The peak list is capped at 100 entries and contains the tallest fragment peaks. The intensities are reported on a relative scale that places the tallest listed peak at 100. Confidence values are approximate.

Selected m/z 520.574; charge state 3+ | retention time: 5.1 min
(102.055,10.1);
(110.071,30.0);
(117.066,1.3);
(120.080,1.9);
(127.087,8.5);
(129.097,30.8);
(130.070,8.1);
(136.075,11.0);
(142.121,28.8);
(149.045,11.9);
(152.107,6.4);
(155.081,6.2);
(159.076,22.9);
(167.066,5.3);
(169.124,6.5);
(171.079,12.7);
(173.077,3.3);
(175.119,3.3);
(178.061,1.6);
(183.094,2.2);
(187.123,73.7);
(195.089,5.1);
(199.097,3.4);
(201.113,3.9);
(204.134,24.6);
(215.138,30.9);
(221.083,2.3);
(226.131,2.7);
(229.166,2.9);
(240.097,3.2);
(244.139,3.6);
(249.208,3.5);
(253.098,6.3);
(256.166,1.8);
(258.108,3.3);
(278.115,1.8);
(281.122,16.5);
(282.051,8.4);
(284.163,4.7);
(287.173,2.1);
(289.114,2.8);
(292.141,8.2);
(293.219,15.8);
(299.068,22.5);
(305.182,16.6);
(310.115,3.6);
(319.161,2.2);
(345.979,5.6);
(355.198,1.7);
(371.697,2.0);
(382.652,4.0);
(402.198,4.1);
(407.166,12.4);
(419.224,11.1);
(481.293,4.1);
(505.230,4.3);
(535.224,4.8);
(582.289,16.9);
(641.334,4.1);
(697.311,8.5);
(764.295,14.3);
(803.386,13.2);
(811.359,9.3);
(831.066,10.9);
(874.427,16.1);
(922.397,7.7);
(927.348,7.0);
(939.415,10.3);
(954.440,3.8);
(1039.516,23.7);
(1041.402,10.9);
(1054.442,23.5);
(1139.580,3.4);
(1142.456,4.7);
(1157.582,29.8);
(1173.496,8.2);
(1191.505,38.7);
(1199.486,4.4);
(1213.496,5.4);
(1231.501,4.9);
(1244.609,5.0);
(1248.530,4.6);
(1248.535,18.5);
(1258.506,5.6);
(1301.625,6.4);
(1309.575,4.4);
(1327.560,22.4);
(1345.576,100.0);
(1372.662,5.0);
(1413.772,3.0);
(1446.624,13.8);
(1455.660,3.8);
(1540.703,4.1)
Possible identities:
- ITPGHDQNDYNTGK	99%
Chemical formula: C65H98N20O25
Calculated mass: 1558.7012 Da
Matched intensity: 42%
Bonds covered: 12 of 13
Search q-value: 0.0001
What each peak is: y12 at 1345.576; y10 at 1191.505; b2 at 215.138; immonium H at 110.071; y2 at 204.134; y9 at 1054.442; y12-H2O at 1327.560; y5 at 582.289; y3 at 305.182; y13 at 1446.624; int PGHD at 407.166; y4 at 419.224; immonium Y at 136.075; y8 at 939.415; y7 at 811.359; y6 at 697.311; int PGH at 292.141; y10-H2O at 1173.496; y8-NH3 at 922.397; y11-NH3 at 1231.501; int PGHDQ at 535.224; y11 at 1248.530; y4-NH3 at 402.198; y4-H2O 2+ at 201.113; int GHD at 310.115; y3-H2O at 287.173

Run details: Digestion: trypsin.